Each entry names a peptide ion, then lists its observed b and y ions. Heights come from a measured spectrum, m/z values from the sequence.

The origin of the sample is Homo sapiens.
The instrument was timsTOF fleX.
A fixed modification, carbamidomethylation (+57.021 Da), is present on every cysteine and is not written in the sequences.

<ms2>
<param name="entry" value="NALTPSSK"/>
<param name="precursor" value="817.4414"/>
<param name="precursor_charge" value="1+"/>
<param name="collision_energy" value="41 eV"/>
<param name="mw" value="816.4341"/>
<mz_values>418.230 234.145 632.361 584.304 519.277 400.219 299.171</mz_values>
<intensity_values>100 50 50 45 36 34 20</intensity_values>
<ion>"y4" "y2" "y6" "b6" "y5" "b4" "b3"</ion>
</ms2>

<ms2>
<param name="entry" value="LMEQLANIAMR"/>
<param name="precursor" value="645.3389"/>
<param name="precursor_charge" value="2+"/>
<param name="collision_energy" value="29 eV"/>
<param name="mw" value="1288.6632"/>
<mz_values>377.197 686.354 788.445 245.132 675.361 916.503 502.233 490.281 1176.586 913.481 615.317 604.324 1045.546</mz_values>
<intensity_values>100 84 74 68 67 61 59 54 49 46 41 38 30</intensity_values>
<ion>"y3" "b6" "y7" "b2" "y6" "y8" "b4" "y4" "y10" "b8" "b5" "y5" "y9"</ion>
</ms2>

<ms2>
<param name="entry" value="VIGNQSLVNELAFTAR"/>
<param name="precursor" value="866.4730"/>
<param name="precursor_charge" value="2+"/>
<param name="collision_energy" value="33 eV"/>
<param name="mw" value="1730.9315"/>
<mz_values>494.272 921.479 246.156 384.224 347.204 811.467 678.393 1054.553 599.315 512.283 1020.547 712.399 1133.631 1238.674 925.510 1220.663 1385.742 565.309 1462.765 807.436 1167.637 1348.722 1486.790 1519.786</mz_values>
<intensity_values>100 77 60 58 56 56 54 48 45 45 42 37 33 32 32 31 28 27 23 18 16 14 7 6</intensity_values>
<ion>"y4" "y8" "y2" "b4" "y3" "b8" "y6" "b10" "b6" "b5" "y9" "b7" "y10" "b12" "b9" "y11" "b13" "y5" "y13" "y7" "b11" "y12" "b14" "y14"</ion>
</ms2>

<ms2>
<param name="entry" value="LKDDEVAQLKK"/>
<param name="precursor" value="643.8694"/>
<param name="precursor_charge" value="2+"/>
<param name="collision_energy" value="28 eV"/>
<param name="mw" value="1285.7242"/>
<mz_values>1045.552 388.292 242.186 516.350 357.213 930.525 472.240 1140.626 899.447 815.499 587.388 1012.531</mz_values>
<intensity_values>100 73 69 43 43 43 41 36 32 29 16 16</intensity_values>
<ion>"y9" "y3" "b2" "y4" "b3" "y8" "b4" "b10" "b8" "y7" "y5" "b9"</ion>
</ms2>

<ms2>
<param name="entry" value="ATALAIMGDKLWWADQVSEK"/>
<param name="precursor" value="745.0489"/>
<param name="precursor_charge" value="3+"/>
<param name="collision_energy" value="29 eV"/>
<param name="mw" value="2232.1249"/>
<mz_values>752.875 846.906 244.129 764.903 938.967 481.733 776.378 574.772 995.509 962.458 1031.027 672.375 781.386 729.384 428.250 631.314 1457.761 541.334 1085.602 1148.537 972.518 1271.682 357.213 705.341 729.396 590.314 979.496 363.187 903.448 636.344</mz_values>
<intensity_values>100 91 77 72 72 71 68 66 65 64 63 61 60 59 56 49 49 46 44 41 39 36 33 30 30 30 30 28 26 19</intensity_values>
<ion>"y12^2" "y14^2" "b3" "b14^2" "y16^2" "y8^2" "y7" "y9^2" "y17^2" "y8" "y18^2" "b7" "y13^2" "b13^2" "b5" "y10^2" "b13" "b6" "b11" "y9" "b10" "b12" "b4" "y6" "b8" "y5" "b18^2" "y3" "y15^2" "b12^2"</ion>
</ms2>

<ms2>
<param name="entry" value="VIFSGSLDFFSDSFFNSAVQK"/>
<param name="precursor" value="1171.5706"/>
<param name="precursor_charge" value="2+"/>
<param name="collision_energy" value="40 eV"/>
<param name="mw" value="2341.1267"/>
<mz_values>646.352 793.420 704.398 374.240 360.228 532.309 1142.548 445.277 1113.562 1229.580 1027.521 966.493 819.425 1200.594 1376.648</mz_values>
<intensity_values>100 74 62 57 56 46 43 42 38 36 33 32 26 23 19</intensity_values>
<ion>"y6" "y7" "b7" "y3" "b3" "y5" "y10" "y4" "b10" "y11" "y9" "b9" "b8" "b11" "y12"</ion>
</ms2>

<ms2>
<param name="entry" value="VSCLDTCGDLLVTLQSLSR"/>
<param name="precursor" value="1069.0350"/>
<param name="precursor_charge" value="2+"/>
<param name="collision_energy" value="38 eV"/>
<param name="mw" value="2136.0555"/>
<mz_values>462.267 804.457 903.526 1234.544 1016.610 1008.376 590.326 1461.773 703.410 676.297 1121.460 1562.821 1129.694 1333.613</mz_values>
<intensity_values>100 83 73 70 64 63 53 52 51 41 38 28 25 11</intensity_values>
<ion>"y4" "y7" "y8" "b11" "y9" "b9" "y5" "y13" "y6" "b6" "b10" "y14" "y10" "b12"</ion>
</ms2>

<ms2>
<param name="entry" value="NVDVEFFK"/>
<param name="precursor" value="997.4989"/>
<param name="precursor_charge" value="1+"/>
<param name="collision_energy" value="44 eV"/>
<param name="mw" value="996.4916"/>
<mz_values>441.250 883.456 329.146 570.292 784.388 669.361 557.257 704.325 851.393</mz_values>
<intensity_values>100 84 71 68 59 55 50 49 22</intensity_values>
<ion>"y3" "y7" "b3" "y4" "y6" "y5" "b5" "b6" "b7"</ion>
</ms2>

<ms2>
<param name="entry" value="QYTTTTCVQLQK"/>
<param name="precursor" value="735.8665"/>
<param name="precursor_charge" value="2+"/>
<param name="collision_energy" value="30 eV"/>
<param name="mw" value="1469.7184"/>
<mz_values>876.461 977.508 615.382 1078.556 1179.604 775.413</mz_values>
<intensity_values>100 83 69 69 45 30</intensity_values>
<ion>"y7" "y8" "y5" "y9" "y10" "y6"</ion>
</ms2>

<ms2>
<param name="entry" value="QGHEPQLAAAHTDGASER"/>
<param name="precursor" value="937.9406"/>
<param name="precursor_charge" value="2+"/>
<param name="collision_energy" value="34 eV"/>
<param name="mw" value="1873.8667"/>
<mz_values>735.327 1423.692 452.189 1014.460 943.423</mz_values>
<intensity_values>100 88 80 80 48</intensity_values>
<ion>"y7" "y14" "b4" "y10" "y9"</ion>
</ms2>

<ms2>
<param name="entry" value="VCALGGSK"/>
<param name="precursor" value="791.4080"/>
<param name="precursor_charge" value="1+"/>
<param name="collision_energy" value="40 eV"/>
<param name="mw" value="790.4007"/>
<mz_values>692.340 291.166 645.302 532.309 348.188 331.143 501.249 461.272 558.270</mz_values>
<intensity_values>100 65 50 47 46 42 33 33 17</intensity_values>
<ion>"y7" "y3" "b7" "y6" "y4" "b3" "b5" "y5" "b6"</ion>
</ms2>

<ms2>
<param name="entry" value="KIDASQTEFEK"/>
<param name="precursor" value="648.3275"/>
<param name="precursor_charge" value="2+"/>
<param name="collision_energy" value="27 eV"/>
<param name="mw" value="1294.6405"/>
<mz_values>781.373 1020.500 1149.542 643.341 873.431 1054.469 1167.553</mz_values>
<intensity_values>100 92 89 73 62 30 29</intensity_values>
<ion>"y6" "b9" "b10" "b6" "b8" "y9" "y10"</ion>
</ms2>

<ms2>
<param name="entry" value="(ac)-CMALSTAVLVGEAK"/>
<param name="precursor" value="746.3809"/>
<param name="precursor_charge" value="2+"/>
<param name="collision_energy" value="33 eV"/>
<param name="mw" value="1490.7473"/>
<mz_values>503.282 887.520 405.126 334.089 715.435 347.193 974.552 605.242 616.366 876.395 404.214 1087.636 518.210 1158.673 1289.713 786.472</mz_values>
<intensity_values>100 100 94 88 83 69 69 59 58 52 50 50 40 35 32 11</intensity_values>
<ion>"y5" "y9" "b3" "b2" "y7" "y3" "y10" "b5" "y6" "b8" "y4" "y11" "b4" "y12" "y13" "y8"</ion>
</ms2>